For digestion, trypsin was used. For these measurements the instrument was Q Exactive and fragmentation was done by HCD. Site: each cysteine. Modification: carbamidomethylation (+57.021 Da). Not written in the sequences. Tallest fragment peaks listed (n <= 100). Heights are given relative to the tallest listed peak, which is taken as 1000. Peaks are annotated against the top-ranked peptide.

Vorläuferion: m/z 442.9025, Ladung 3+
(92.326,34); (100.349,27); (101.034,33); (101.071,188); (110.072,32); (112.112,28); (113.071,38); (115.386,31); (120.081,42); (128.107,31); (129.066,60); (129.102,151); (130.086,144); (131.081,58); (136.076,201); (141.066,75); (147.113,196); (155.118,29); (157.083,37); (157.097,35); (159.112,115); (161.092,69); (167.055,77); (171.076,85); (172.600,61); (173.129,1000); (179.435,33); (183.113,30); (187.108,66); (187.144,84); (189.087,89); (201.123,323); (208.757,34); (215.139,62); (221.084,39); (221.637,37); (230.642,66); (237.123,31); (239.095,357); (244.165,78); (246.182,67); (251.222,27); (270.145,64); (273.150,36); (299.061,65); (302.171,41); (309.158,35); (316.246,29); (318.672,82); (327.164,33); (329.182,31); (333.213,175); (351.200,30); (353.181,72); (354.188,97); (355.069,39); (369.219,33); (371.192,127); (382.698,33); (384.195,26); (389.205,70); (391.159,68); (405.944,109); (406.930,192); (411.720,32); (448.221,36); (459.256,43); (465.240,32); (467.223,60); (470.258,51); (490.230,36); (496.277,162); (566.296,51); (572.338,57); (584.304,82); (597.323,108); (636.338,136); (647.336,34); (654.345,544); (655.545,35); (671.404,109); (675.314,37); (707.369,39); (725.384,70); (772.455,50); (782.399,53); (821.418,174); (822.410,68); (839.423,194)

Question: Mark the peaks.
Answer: a(2)+ (173.129), y(6)+ (654.345), b(2)+ (201.123), immonium Y (136.076), y(1)+ (147.113), y(9)+ (839.423), int. GA-CO (101.071), y(3)+ (333.213), y(9)-H2O+ (821.418), y(4)+ (496.277), y(1)-H2O+ (129.102), y(1)-NH3+ (130.086), y(6)-H2O+ (636.338), b(4)-H2O+ (371.192), int. SV-CO (159.112), y(5)+ (597.323), y(7)-H2O++ (354.188), int. TS (189.087), int. TS-H2O (171.076), y(6)-H2O++ (318.672), b(7)-H2O+ (584.304), y(7)+ (725.384), b(4)+ (389.205), int. TS-CO (161.092), y(2)+ (246.182), int. SV (187.108), int. GA (129.066), y(8)+ (782.399), b(5)-H2O+ (470.258), b(3)+ (302.171), y(7)-H2O+ (707.369), int. VG (157.097), y(8)-H2O++ (382.698), b(2)-H2O+ (183.113)

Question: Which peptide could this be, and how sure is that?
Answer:
1) TVTSVGGAGTYSVK (high, 99%)

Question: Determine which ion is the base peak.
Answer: The signal at m/z 173.129 corresponds to a(2)+, namely the first 2 residues (TV), charge 1+, minus CO.

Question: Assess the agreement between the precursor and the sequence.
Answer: The calculated m/z equals 442.9015; accordingly, the error equals +2.2 ppm.

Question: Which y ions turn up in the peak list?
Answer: y1, y2, y3, y4, y5, y6, y7, y8 and y9.